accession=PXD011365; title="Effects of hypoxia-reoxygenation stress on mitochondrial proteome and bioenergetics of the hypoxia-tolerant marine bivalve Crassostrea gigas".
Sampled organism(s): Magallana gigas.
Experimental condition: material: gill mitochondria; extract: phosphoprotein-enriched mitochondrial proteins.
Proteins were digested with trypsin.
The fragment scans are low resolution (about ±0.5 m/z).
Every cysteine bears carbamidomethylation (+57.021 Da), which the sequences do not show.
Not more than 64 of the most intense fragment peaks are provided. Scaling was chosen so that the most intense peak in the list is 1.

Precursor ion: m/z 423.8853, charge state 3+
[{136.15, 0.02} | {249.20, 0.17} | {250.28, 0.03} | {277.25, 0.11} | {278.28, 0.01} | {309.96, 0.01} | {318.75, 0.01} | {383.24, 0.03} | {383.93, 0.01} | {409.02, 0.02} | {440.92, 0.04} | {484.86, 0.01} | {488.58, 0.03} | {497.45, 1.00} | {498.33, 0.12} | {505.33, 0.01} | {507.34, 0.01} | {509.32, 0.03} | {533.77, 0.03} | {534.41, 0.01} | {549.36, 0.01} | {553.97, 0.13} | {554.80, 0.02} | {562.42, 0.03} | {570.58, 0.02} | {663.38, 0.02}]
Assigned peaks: y6²⁺ 383.24, y7²⁺ 440.92, y8²⁺ 497.45, y9²⁺ 553.97, b2 277.25, b9²⁺ 562.42, a2 249.20
Leading candidate: YLIDEETMKK [secure]
Molecular formula: C56H92N12O19S
Calculated monoisotopic mass: 1268.6322 Da
Mass error: +1.4 ppm
Protein: 14-3-3 protein zeta (CGI_10014966, K1P9N7)
Position in protein: 106-115
Species: Magallana gigas
Observed mass: 1268.634 Da
Order not fixed by the main ion series: E5-K9